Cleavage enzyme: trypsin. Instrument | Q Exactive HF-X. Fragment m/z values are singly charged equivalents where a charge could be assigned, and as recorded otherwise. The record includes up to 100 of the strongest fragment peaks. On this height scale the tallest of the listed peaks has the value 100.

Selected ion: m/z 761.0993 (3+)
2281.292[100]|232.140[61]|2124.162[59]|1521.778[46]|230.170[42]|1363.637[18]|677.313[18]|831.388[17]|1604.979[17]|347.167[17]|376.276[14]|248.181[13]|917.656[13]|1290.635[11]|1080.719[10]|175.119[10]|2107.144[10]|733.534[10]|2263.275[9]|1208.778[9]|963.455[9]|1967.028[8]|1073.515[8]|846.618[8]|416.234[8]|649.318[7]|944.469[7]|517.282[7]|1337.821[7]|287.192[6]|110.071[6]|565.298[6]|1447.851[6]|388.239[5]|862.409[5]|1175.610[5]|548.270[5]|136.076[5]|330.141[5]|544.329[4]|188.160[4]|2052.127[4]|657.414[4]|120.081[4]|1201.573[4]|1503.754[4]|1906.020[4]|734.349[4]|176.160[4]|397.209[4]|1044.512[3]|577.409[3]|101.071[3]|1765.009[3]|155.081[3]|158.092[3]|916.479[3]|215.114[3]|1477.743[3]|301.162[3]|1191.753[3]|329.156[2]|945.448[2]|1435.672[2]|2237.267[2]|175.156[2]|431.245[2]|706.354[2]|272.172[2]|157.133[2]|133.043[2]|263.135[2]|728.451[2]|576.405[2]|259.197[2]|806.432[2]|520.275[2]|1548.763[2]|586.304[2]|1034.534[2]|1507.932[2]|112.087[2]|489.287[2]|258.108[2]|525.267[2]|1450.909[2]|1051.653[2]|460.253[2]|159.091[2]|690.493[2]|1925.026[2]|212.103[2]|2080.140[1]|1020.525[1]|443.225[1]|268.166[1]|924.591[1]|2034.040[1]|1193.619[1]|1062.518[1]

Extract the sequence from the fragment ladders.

With m/z 761.0993 and charge 3+, the precursor has a neutral mass of 2280.276 Da.

Reading the y ions from the C-terminus, with water plus a proton (19.018) as the start:
y1 376.276: +357.258 = K(+229.16)
y2 733.534: +357.258 = K(+229.16)
y3 846.618: +113.084 = L/I
y4 917.656: +71.038 = A
y5 1080.719: +163.063 = Y
y6 1208.778: +128.059 = Q
y7 1337.821: +129.043 = E
y8 1450.909: +113.088 = L/I
y9 1507.932: +57.023 = G
y10 1604.979: +97.047 = P
y11 1765.009: +160.030 = C(+57.02)
The last y ion falls 516.27 short of MH+, which corresponds to possibly T + W, after taking off the terminal +229.16 (order not shown)

b-ion series, N-terminus onward, starting at 1.007 (a proton):
b1 287.192: +286.185 = G with the terminal +229.16
b2 416.234: +129.042 = E
b3 517.282: +101.048 = T
b4 677.313: +160.031 = C(+57.02)
b6 831.388: +154.075 = possibly G + P (order not shown)
b7 944.469: +113.081 = L/I
b8 1073.515: +129.046 = E
b9 1201.573: +128.058 = Q
b11 1435.672: +234.099 = possibly A + Y, or F + S, or H + P (order not shown)
b12 1548.763: +113.091 = L/I
b13 1906.020: +357.257 = K(+229.16)
Going from the last b ion to the whole peptide (MH+ minus water): 357.25 = K(+229.16)

Peptide match [TMT6plex]-GETC[Carbamidomethyl]PGLEQYAIK[TMT6plex]K[TMT6plex]; calc. mass 2280.276 Da. The ladders do not distinguish L from I.

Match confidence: near certain
Explained peaks:
m/z 101.071: imm(Q)
m/z 133.043: imm(C(cam))
m/z 136.076: imm(Y)
m/z 230.170: intact tag
m/z 259.197: a1
m/z 268.166: internal PGL
m/z 287.192: b1
m/z 376.276: y1
m/z 388.239: a2
m/z 397.209: internal PGLE
m/z 416.234: b2
m/z 489.287: a3
m/z 517.282: b3
m/z 525.267: internal PGLEQ
m/z 649.318: a4
m/z 677.313: b4
m/z 733.534: y2
m/z 831.388: b6
m/z 846.618: y3
m/z 916.479: a7
m/z 917.656: y4
m/z 944.469: b7
m/z 1073.515: b8
m/z 1080.719: y5
m/z 1191.753: y6-17
m/z 1201.573: b9
m/z 1208.778: y6
m/z 1337.821: y7
m/z 1435.672: b11
m/z 1450.909: y8
m/z 1507.932: y9
m/z 1548.763: b12
m/z 1604.979: y10
m/z 1765.009: y11
m/z 1906.020: b13
m/z 2281.292: precursor